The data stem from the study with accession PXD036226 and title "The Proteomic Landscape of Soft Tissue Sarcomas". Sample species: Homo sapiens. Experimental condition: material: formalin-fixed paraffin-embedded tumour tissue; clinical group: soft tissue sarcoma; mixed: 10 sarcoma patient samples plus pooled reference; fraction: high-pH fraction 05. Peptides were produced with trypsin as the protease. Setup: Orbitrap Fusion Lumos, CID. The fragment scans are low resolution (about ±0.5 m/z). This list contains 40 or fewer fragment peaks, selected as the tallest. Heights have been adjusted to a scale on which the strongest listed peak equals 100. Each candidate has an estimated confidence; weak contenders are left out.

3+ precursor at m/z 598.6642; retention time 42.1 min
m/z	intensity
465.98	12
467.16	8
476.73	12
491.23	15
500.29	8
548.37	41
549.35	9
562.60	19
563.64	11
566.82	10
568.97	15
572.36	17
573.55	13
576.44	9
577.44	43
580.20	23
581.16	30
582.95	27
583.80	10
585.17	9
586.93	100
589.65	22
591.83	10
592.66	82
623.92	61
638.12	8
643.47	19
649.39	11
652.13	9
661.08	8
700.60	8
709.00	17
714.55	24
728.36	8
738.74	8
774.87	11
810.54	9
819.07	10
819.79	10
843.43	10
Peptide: [TMT6plex]-ATAEQISSQTGN[Deamidated]K[TMT6plex]
Probability correct: 40%
Ions assigned:
b7^2	465.98
y2	491.23
b8-18^2	500.29
y3	548.37
y3 M+1	549.35
precursor-18^3	592.66
b10^2	623.92
y4	649.39
b6	843.43